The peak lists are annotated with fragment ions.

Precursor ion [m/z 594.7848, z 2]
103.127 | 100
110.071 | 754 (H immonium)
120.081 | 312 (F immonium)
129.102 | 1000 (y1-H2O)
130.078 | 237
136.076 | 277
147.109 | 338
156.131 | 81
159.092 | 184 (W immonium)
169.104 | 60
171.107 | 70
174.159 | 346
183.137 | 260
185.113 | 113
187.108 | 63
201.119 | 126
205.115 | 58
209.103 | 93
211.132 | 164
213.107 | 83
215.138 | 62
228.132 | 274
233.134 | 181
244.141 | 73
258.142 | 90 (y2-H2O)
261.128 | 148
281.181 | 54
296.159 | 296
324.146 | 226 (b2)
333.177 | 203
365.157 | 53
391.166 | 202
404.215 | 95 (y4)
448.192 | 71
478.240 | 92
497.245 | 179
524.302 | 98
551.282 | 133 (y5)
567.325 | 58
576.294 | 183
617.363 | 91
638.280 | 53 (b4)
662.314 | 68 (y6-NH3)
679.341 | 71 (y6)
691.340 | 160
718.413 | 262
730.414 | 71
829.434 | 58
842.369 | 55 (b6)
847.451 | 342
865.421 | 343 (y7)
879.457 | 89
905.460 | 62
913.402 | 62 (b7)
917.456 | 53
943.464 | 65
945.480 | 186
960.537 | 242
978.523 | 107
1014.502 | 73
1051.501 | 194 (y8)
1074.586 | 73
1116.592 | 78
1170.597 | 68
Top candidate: HWWQFGAEK 0.99
Formula: C58H73N15O13
Monoisotopic mass: 1187.5512 Da
Precursor error: +3.2 ppm
Intensity explained: 35%
Bond coverage: 7 of 8
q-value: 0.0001
Measured neutral mass: 1187.555 Da
Order not shown by the fragments: E8-K9

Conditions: Enzyme used for proteolysis: trypsin.